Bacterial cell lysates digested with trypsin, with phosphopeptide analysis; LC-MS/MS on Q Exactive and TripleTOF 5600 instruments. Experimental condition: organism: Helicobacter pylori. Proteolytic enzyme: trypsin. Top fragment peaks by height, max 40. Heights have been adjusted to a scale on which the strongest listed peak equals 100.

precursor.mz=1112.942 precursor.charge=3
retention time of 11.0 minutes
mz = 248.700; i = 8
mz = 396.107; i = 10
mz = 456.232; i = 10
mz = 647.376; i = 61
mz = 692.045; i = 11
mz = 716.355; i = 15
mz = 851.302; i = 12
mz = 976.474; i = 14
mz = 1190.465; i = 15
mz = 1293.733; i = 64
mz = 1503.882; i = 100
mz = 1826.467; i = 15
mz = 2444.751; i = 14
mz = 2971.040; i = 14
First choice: SAIPYSISSNNIMQITIPIPPLEIQQEIVK
ID confidence: 0.60
Alternatives: n/a
Ions assigned: y11 1293.733, y11++ 647.376, y13 1503.882